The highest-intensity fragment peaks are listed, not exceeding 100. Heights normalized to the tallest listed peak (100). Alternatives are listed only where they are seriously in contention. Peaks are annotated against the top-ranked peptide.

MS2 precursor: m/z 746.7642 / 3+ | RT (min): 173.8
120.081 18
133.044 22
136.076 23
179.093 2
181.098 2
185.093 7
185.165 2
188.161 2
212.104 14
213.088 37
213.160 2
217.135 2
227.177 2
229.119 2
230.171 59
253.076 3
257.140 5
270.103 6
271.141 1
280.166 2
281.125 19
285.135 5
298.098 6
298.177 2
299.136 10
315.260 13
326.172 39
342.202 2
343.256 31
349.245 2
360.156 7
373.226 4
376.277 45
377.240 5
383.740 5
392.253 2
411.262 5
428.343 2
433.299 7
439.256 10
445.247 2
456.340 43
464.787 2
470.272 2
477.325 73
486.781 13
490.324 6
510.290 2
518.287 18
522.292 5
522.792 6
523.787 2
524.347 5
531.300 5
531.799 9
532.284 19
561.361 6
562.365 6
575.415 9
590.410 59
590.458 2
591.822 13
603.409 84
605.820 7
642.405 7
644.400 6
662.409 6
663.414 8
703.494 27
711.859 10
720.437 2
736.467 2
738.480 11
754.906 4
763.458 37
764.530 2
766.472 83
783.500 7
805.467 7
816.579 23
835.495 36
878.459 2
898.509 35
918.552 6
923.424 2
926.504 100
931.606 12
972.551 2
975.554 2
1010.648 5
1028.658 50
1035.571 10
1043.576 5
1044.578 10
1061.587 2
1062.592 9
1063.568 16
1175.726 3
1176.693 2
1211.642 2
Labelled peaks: imm. F (120.081); imm. C(cam) (133.044); imm. Y (136.076); int. PD-CO (185.093); int. PD (213.088); int. LL (227.177); int. DL (229.119); cleaved tag (230.171); int. HF-CO (257.140); int. C[Carbamidomethyl]H-CO (270.103); int. HF (285.135); int. C[Carbamidomethyl]H (298.098); a1 (315.260); int. PDL (326.172); int. DLL (342.202); b1 (343.256); int. FPD (360.156); y1 (376.277); a2 (428.343); int. PDLL (439.256); b2 (456.340); y2 (477.325); b6 2+ (532.284); a3 (575.415); y3 (590.410); b3 (603.409); b7 2+ (605.820); y4 (703.494); b9 2+ (711.859); a4 (738.480); b4 (766.472); y5 (816.579); a5 (898.509); b5 (926.504); y6 (931.606); y7-H2O (1010.648); y7 (1028.658); a6 (1035.571); b6 (1063.568); y8 (1175.726)
Match: [TMT6plex]-ILFYC[Carbamidomethyl]HFPDLLLTK[TMT6plex] (0.99)
Modified residues: a TMT 6/10/11-plex tag on the N-terminus, carbamidomethylation on C5 and a TMT 6/10/11-plex tag on K14
Formula: C103[13C]8H170N20[15N]2O24S
Intensity explained: 74%
Cleavages seen: 13 of 13
Stretches of unproven order: none

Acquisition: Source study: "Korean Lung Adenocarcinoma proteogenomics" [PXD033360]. The sample was sourced from Homo sapiens. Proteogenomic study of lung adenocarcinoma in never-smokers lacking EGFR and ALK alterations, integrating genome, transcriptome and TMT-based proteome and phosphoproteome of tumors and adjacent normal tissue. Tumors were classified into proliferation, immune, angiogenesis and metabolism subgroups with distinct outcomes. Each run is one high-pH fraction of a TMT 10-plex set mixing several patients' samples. Sample conditions: material: lung tissue; clinical group: never-smoker lung adenocarcinoma without EGFR or ALK alteration; extract: tryptic peptides, high-pH reversed-phase fraction, global proteome; fraction: 8. Peptides were produced with trypsin as the protease. Fragmentation: HCD; instrument: Q Exactive.